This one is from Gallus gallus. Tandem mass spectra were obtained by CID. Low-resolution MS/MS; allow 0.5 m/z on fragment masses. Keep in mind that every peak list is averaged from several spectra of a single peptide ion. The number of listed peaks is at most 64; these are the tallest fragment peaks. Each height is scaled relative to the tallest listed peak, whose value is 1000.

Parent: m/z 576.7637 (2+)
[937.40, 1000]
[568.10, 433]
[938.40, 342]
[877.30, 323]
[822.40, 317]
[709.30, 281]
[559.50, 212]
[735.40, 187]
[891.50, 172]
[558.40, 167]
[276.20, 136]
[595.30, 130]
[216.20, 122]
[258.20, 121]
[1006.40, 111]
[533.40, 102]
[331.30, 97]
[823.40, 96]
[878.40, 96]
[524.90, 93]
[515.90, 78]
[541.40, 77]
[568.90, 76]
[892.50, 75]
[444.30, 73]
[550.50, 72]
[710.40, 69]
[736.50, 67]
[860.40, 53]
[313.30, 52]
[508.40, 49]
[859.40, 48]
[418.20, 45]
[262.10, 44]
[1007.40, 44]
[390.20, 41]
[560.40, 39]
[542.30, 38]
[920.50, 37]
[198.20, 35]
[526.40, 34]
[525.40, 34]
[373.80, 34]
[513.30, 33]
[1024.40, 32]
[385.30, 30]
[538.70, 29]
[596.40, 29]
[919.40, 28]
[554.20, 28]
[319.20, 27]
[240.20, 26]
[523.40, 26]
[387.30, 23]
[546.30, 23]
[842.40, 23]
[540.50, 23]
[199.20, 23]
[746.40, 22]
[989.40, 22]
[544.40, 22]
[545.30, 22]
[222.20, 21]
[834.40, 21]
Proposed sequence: SKDLNSCEEK
How sure: almost certain
Modified residues: none; Formula: C45H77N13O20S; Intensity explained: 71%; Bond coverage: 7 of 9; Protein match: Vitellogenin-1 (VTG1, P87498)
Peak annotations: 276.20 (y2), 595.30 (y5), 709.30 (y6), 822.40 (y7), 937.40 (y8), 533.40 (y9(2+)), 216.20 (b2), 331.30 (b3), 444.30 (b4), 558.40 (b5), 877.30 (b8), 1006.40 (b9), 258.20 (y2-H2O), 387.30 (y3-H2O), 919.40 (y8-H2O), 920.50 (y8-NH3), 198.20 (b2-H2O), 313.30 (b3-H2O), 541.40 (b5-NH3), 859.40 (b8-H2O), 860.40 (b8-NH3), 989.40 (b9-NH3), 568.10 (precursor-H2O(2+)), 596.40 (y5 13C), 710.40 (y6 13C), 823.40 (y7 13C), 878.40 (b8 13C), 938.40 (y8 13C), 1007.40 (b9 13C)